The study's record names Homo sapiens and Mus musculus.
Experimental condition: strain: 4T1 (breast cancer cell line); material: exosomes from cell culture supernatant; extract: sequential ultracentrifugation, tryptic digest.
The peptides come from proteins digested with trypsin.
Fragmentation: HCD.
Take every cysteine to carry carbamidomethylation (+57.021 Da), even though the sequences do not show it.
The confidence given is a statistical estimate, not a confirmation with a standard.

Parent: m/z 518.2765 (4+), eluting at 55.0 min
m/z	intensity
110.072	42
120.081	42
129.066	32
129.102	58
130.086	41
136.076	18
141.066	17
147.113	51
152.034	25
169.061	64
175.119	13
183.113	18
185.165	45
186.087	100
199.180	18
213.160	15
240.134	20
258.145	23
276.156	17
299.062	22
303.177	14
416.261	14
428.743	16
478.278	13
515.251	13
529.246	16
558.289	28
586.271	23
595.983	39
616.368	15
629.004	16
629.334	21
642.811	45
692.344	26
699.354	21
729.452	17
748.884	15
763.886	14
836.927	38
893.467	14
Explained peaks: 147.113 is y1 +K, 276.156 is y2 +E, 616.368 is y5 +NLL, 729.452 is y6 +L, 836.927 is y13^2, 558.289 is y13^3, 893.467 is y14^2 +L, 595.983 is y14^3, 629.004 is y15^3 +V, 186.087 is b2 +GQ, 129.102 is y1-H2O, 130.086 is y1-NH3, 258.145 is y2-H2O, 169.061 is b2-NH3, 185.165 is int(VL-CO), 213.160 is int(VL), 478.278 is int(HLNL), 110.072 is imm H, 120.081 is imm F, 629.334 is y15^3 isotope
Shortlist:
1. GQVLFDRVCEHLNLLEK	90%
Formula: C91H148N26O27S | Error: +2.0 ppm | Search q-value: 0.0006 | Protein: Band 4.1-like protein 2 (Epb41l2, O70318) | Location: 233-249 | Precursor neutral mass: 2069.077 Da | Stretches of unproven order: G1-Q2, F5-H11, N13-L15